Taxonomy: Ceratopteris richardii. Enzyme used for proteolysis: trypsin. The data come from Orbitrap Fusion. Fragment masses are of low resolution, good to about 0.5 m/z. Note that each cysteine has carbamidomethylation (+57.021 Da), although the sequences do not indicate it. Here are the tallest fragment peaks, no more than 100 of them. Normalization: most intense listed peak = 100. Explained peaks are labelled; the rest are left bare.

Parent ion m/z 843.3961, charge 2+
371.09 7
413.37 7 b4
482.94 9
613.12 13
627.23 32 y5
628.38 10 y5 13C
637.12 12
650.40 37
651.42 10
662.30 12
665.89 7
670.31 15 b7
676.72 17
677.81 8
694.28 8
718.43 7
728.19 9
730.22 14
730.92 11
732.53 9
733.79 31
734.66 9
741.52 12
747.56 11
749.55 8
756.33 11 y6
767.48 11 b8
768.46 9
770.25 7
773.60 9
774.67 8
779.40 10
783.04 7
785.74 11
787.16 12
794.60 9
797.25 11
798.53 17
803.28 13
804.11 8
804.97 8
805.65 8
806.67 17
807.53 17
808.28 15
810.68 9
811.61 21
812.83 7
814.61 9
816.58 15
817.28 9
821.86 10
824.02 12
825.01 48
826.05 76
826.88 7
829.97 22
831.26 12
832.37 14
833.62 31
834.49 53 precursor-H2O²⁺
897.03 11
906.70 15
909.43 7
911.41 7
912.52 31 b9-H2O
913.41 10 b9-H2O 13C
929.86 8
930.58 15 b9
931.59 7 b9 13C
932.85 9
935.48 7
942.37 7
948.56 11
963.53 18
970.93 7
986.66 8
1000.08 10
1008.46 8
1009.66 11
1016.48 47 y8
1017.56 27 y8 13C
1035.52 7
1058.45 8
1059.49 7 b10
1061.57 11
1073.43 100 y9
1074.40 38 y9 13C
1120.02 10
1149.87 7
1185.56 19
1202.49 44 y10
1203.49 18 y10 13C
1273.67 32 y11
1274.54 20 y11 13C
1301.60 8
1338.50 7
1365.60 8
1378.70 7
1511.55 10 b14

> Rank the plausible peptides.
LLGEAEGPYESAM[Oxidation]FR
Match probability: 0.99
Next best: none found

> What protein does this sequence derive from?
Beta-glucosidase (KP509_30G014000, A0A8T2R1U6), residues 343 to 357 (shared; other genes: 1).

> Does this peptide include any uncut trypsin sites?
None were missed.